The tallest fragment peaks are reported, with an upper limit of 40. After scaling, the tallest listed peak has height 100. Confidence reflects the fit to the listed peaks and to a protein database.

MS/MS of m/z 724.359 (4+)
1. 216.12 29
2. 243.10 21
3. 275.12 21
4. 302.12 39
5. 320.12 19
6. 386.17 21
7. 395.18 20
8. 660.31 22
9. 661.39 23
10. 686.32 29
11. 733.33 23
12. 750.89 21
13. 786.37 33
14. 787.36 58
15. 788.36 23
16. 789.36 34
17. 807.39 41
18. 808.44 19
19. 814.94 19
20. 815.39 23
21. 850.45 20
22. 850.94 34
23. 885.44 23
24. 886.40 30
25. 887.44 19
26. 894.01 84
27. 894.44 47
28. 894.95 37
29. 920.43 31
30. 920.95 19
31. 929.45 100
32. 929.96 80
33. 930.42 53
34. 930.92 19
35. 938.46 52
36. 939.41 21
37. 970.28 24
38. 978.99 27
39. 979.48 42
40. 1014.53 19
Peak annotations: 275.12: y(2) +KK; 733.33: y(6); 686.32: y(12) 2+; 750.89: y(13) 2+ +Q; 815.39: y(14) 2+ +E; 850.45: y(15) 2+ +A; 894.01: y(16) 2+ +S; 929.45: y(17) 2+ +A; 979.48: y(18) 2+ +V; 243.10: b(2) +NK; 216.12: b(4) 2+ +TS; 807.39: b(8); 938.46: b(9) +M; 789.36: b(8)-H2O; 920.43: b(9)-H2O or y(17)-H2O 2+; 808.44: b(8) iso1; 939.41: b(9) iso1
Sequence: NKTSTTSSMVASAEQPRGNVDEELSKK
Conf.: very strong
PTMs: none | Chemical formula: C117H200N36O47S | Calculated monoisotopic mass: 2893.4087 Da | Intensity explained: 46% | Protein match: Protein phosphatase inhibitor 2 (PPP1R2, P41236) | Position in protein: 17-43 | Protein's organism: Homo sapiens

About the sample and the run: The biological material was derived from Homo sapiens. Sample conditions: strain: HEK293A; material: cells; genotype: co-transfected NTD-RRP1B and CTD-PP1g split TurboID; treatment: biotin labeling; time: 4 h biotin labeling; extract: streptavidin affinity purification, on-bead digestion. Protein digestion was performed with trypsin. Note that the data were acquired on LTQ Orbitrap with HCD fragmentation. Fragment masses are of low resolution, good to about 0.5 m/z.